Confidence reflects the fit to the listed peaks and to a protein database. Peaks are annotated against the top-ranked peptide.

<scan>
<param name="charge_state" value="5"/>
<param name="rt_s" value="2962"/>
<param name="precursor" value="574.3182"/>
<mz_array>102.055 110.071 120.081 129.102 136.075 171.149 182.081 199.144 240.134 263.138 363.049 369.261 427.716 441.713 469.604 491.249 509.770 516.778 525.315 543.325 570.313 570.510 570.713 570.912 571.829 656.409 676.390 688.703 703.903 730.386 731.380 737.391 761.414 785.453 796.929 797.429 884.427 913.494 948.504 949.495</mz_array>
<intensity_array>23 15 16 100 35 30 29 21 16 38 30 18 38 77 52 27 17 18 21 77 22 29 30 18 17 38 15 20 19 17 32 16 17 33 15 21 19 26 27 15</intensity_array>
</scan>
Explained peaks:
102.055 → E immonium
120.081 → b2-NH3²⁺
136.075 → Y immonium
182.081 → y1
369.261 → b3
469.604 → y12³⁺
525.315 → b5-H2O
543.325 → b5
570.313 → precursor-H2O⁵⁺
570.510 → precursor-NH3⁵⁺
570.713 → precursor-NH3⁵⁺+i
570.912 → precursor-NH3⁵⁺+2i
571.829 → b10²⁺
656.409 → b6
703.903 → y12²⁺
730.386 → b13²⁺
737.391 → y19³⁺
761.414 → y13²⁺
785.453 → b7
796.929 → y14²⁺
797.429 → y14²⁺+i
Candidate peptides:
1) RVISSIEQKTMADGNEKKLEKVKAY at M+2 (confidence 0.90)
Modified residues: none; Calculated mass: 2864.5430 Da; Cleavages seen: 9 of 24; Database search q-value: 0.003; Protein: 14-3-3 protein eta (YWHAH, Q04917); Protein positions: 61-85; Observed mass: 2866.555 Da (M+2 peak); Residues the ladder does not order: R1-I3, Q8-T10, G14-A24

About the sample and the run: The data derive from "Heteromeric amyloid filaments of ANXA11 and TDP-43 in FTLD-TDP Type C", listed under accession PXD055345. The specimen is from Homo sapiens. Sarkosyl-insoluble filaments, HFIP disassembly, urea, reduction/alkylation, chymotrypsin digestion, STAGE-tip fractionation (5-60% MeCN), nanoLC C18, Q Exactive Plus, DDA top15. Conditions of this sample: material: prefrontal cortex, sarkosyl-insoluble filament extract; clinical group: FTLD-TDP type C; extract: sarkosyl-insoluble, chymotrypsin digest; fraction: 4. Proteins were proteolysed with chymotrypsin. MS/MS on Q Exactive Plus, fragmentation by HCD.